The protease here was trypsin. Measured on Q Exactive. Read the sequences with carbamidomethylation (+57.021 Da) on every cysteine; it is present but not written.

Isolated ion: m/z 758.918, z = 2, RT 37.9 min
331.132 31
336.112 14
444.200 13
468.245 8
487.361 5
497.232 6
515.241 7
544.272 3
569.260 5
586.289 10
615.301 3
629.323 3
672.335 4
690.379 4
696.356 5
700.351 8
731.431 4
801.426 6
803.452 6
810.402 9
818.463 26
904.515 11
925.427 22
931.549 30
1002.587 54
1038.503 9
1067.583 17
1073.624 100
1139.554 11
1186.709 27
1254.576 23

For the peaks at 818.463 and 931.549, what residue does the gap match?
Here the gap is 113.086, a match for leucine or isoleucine (L/I) with its residue mass of 113.084.

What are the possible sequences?
DSQIAALSEDIVKK
Certainty: 0.99
Competing matches: -

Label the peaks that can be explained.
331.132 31 unknown
336.112 14 unknown
444.200 13 unknown
468.245 8 unknown
487.361 5 y4
497.232 6 b5-H2O
515.241 7 b5
544.272 3 unknown
569.260 5 b6-NH3
586.289 10 b6
615.301 3 unknown
629.323 3 unknown
672.335 4 unknown
690.379 4 unknown
696.356 5 unknown
700.351 8 unknown
731.431 4 y6
801.426 6 unknown
803.452 6 unknown
810.402 9 unknown
818.463 26 y7
904.515 11 unknown
925.427 22 unknown
931.549 30 y8
1002.587 54 y9
1038.503 9 unknown
1067.583 17 unknown
1073.624 100 y10
1139.554 11 unknown
1186.709 27 y11
1254.576 23 unknown

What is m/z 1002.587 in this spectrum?
The peak at m/z 1002.587 belongs to y9, i.e. the last 9 residues (ALSEDIVKK), charge 1+.

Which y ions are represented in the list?
y4, y6, y7, y8, y9, y10 and y11.